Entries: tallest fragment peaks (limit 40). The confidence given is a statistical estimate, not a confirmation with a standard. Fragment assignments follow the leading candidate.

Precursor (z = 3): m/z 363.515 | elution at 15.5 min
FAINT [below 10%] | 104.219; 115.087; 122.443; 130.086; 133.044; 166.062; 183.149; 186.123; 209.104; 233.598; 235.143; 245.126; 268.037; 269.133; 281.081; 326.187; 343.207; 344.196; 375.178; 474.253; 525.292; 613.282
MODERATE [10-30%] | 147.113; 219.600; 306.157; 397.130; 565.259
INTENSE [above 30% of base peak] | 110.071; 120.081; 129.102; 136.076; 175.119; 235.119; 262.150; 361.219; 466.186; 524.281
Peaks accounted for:
Y immonium: 136.076
y3+: 361.219
b2+: 235.119
y1+: 175.119
y4+: 524.281
H immonium: 110.071
b4+: 466.186
y2+: 262.150
b5+: 565.259
b3+: 306.157
y4+ 13C: 525.292
y2-NH3+: 245.126
y3-NH3+: 344.196
y3-H2O+: 343.207
internal-HA: 209.104
b4++: 233.598
C(cam) immonium: 133.044
Matches:
1. PHAC[Carbamidomethyl]VYVSR: 99%
PTMs: carbamidomethylation on C4
Molecular formula: C47H73N15O13S
Theoretical neutral mass: 1087.5233 Da
Bonds covered: 7 of 8
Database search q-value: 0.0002
Measured neutral mass: 1087.523 Da
Residues whose order the peaks leave open: P1-H2

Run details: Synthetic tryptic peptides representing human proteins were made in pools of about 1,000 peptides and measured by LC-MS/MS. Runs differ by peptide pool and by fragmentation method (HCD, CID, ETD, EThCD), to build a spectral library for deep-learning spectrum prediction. Sample conditions: run type: standard; material: synthetic tryptic peptide pool. Fragment spectra were generated by HCD and measured on Orbitrap Fusion ETD. No biological sample was used; the peptides were synthesised.